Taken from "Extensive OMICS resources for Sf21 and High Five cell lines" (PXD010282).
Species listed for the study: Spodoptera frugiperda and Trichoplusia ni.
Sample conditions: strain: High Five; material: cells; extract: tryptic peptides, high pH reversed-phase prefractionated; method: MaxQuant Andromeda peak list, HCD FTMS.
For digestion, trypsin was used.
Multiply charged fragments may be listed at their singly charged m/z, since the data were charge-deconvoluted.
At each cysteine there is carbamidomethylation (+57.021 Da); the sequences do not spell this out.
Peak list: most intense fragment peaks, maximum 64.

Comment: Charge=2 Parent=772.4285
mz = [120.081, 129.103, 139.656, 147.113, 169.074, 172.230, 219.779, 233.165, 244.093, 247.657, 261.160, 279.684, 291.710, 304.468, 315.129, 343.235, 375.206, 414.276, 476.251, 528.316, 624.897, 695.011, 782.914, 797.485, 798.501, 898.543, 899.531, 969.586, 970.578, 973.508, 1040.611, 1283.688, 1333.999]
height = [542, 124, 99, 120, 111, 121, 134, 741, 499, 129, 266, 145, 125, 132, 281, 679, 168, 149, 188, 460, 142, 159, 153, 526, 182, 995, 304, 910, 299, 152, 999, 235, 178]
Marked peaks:
147.113	y(1)
343.235	y(3)
414.276	y(4)
528.316	y(5)
797.485	y(8)
898.543	y(9)
969.586	y(10)
1040.611	y(11)
1283.688	y(13)
261.160	b(2)
375.206	b(3)
129.103	y(1)-H2O
233.165	a(2)
244.093	int NE
315.129	int NEA
120.081	imm. F
Rank 1: LFNEAATGIVNAPVK
Assignment confidence: high
Modified residues: none; Molecular formula: C70H114N18O21; Precursor error: +1.2 ppm; Explained intensity: 74%